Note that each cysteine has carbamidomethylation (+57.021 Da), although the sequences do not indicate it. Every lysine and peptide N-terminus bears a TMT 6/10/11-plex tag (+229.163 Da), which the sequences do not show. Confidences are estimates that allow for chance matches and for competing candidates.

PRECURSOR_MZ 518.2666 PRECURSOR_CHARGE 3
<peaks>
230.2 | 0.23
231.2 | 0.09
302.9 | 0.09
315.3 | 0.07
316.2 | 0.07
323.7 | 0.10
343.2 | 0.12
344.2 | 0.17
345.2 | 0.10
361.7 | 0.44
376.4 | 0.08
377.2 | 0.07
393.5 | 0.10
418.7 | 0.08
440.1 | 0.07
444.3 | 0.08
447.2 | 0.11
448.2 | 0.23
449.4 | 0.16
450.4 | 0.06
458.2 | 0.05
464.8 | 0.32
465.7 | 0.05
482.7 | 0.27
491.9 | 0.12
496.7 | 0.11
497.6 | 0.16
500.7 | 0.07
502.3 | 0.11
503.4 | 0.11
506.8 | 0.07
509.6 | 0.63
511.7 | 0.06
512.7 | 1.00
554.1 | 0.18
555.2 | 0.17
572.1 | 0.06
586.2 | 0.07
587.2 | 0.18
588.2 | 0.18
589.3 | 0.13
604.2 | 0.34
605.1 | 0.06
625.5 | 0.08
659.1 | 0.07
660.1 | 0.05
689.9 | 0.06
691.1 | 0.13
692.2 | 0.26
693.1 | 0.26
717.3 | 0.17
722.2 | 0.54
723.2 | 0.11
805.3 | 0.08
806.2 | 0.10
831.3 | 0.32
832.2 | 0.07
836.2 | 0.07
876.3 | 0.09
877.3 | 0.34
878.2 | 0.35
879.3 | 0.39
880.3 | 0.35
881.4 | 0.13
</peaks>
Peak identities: 440.1 [y3 +HQR], 554.1 [y4 +N], 722.2 [y6 +PA], 361.7 [y6(2+)], 836.2 [y7 +N], 418.7 [y7(2+)], 444.3 [b2 +VD], 604.2 [b3 +C], 717.3 [b4 +L], 831.3 [b5 +N], 464.8 [b6(2+) +P], 689.9 [b10(2+)], 586.2 [b3-18], 605.1 [b3 isotope], 723.2 [y6 isotope], 832.2 [b5 isotope]
Peptide call: VDCLNPANHQR
Match confidence: almost certain, 99%
Modified residues: only the fixed ones
Chemical formula: C61[13C]4H106N21[15N]O20S
Calculated mass: 1551.7779 Da
Precursor mass error: +0.0 ppm
Share of listed intensity explained: 27%
Backbone bonds with an ion: 8 of 10
Protein match: 1-phosphatidylinositol 3-phosphate 5-kinase (Pikfyve, Q9Z1T6)
Position in protein: 1206-1216
Precursor neutral mass: 1551.778 Da

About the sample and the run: The sample originates from Mus musculus. The digest was prepared with trypsin. Ions fragmented via CID. Expect fragment mass errors of up to 0.5 m/z.